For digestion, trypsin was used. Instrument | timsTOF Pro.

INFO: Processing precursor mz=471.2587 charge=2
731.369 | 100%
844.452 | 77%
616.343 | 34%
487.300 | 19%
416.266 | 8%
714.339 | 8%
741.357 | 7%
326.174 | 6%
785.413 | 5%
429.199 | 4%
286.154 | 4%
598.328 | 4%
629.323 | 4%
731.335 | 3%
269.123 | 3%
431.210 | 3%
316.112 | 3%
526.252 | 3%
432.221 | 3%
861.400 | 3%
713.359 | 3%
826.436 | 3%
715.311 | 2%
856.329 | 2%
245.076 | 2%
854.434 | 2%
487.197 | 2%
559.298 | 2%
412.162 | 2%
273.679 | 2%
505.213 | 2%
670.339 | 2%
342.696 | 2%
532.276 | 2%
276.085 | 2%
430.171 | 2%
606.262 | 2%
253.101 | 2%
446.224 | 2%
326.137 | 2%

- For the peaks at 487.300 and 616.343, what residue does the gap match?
  Spacing 129.043 -> glutamate (E), residue mass 129.043.

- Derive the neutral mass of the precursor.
  A neutral mass of 940.503 Da follows from (m/z − 1.00728) × 2.

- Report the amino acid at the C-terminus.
  R, that is, arginine.

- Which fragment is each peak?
  DE internal (245.076), y2-NH3 (286.154), DEA internal (316.112), b3 (326.174), y3 (416.266), LDEA internal (429.199), y4 (487.300), b5 (526.252), y5-H2O (598.328), y5 (616.343), y6-H2O (713.359), y6-NH3 (714.339), y6 (731.369), y7-H2O (826.436), y7 (844.452)

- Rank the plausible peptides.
    PLDEALQR | 99%

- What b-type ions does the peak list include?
  b3 and b5.

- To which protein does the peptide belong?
  Plectin (PLEC, Q15149), residues 4544 to 4551.

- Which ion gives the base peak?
  The ion y6 accounts for m/z 731.369: the last 6 residues (DEALQR), charge 1+.